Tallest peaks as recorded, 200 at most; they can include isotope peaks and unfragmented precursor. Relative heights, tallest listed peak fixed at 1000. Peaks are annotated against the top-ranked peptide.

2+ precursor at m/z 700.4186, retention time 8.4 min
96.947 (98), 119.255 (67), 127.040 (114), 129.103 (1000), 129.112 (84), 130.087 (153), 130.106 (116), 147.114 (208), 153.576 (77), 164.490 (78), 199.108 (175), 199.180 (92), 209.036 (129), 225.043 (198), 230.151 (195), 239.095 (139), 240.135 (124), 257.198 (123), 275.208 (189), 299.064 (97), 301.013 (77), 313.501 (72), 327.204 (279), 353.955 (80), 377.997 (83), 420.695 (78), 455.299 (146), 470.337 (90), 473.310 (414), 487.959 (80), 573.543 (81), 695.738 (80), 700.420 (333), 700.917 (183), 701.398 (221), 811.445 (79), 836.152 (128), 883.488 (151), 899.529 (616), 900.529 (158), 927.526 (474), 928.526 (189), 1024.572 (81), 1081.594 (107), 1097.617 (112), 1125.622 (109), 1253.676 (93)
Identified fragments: 147.114 [y1 +K], 275.208 [y2 +K], 473.310 [y4 +PT], 927.526 [b8], 1024.572 [b9 +P], 1125.622 [b10 +T], 129.103 [y1-H2O], 130.087 [y1-NH3], 257.198 [y2-H2O], 455.299 [y4-H2O], 811.445 [b7-NH3], 199.180 [a2], 899.529 [a8], 700.420 [parent^2], 327.204 [internal PTK], 130.106 [y1-H2O isotope], 700.917 [parent^2 isotope], 900.529 [a8 isotope], 928.526 [b8 isotope]
Best hit: LIERNTTVPTKK
Chance of being right: 90%
Modified residues: none
Precursor error: +2.3 ppm
Explained intensity: 61%
Bond coverage: 4 of 11
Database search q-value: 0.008
Protein: Chaperone protein DnaK (dnaK, A0A0K2GDF1)
Position in protein: 406-417
Species: Nitrospira moscoviensis
Observed mass: 1398.823 Da

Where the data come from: The origin of the sample is Nitrospira moscoviensis. Conditions of this sample: strain: M-1; genome: NZ_CP011801.1; material: cells; medium: NOB mineral salts medium with nitrite; setting: membrane bioreactor, steady state; extract: membrane protein fraction (DDM solubilised). Enzyme used for proteolysis: trypsin. MS/MS acquired on Q Exactive.